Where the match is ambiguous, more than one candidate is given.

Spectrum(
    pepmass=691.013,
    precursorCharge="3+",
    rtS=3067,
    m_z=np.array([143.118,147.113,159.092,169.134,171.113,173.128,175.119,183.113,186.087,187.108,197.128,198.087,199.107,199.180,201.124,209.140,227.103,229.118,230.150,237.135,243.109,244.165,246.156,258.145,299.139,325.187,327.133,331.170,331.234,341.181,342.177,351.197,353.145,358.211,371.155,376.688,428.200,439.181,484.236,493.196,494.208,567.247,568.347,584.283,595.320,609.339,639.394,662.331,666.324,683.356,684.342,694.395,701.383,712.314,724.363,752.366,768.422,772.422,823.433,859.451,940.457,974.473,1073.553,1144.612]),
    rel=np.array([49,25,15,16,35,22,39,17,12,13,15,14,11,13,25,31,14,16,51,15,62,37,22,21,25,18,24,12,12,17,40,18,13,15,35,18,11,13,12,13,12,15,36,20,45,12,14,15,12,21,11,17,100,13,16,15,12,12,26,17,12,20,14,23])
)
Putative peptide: [Carbamidomethyl]-GQVGGQVSVEVDSAPGTDLAK
Conf.: 0.70
Measured neutral mass: 2070.017 Da
Fragment ions: 147.11 (y1) | 201.12 (y2-NH3) | 243.11 (b2) | 331.23 (y3) | 342.18 (b3) | 351.20 (y7(2+)) | 371.16 (internal DSAP) | 567.25 (b6-NH3) | 584.28 (b6) | 666.32 (b7-NH3) | 683.36 (b7) | 701.38 (y7) | 752.37 (b8-H2O) | 772.42 (y8) | 859.45 (y9) | 974.47 (y10) | 1073.55 (y11)

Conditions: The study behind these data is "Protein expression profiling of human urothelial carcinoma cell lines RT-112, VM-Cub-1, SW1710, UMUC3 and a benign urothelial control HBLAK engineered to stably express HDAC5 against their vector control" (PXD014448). The biological source of the sample is Homo sapiens. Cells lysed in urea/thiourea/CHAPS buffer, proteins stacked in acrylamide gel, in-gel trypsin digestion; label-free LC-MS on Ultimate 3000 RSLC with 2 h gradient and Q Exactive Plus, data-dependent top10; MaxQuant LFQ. Peptides were produced with trypsin as the protease. Fragmentation was carried out by HCD.